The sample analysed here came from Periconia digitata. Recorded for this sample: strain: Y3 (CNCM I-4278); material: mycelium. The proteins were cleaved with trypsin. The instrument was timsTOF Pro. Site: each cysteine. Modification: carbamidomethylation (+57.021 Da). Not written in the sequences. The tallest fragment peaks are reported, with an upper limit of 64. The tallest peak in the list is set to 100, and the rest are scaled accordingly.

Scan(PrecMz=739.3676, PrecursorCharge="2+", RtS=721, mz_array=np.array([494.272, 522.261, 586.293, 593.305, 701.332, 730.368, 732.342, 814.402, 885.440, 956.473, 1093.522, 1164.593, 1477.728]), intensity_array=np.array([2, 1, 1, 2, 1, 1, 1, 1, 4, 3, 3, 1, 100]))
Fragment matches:
586.293 y5
701.332 y6
814.402 y7
885.440 y8
956.473 y9
1093.522 y10
1164.593 y11
522.261 b5
593.305 b6
494.272 a5
730.368 precursor-18(2+)
1477.728 precursor
Peptide call: LAEAHAALDEGPQR
How sure: very high, 99%
Close rivals: -
Modifications: none | Molecular formula: C62H100N20O22 | Explained intensity: 99% | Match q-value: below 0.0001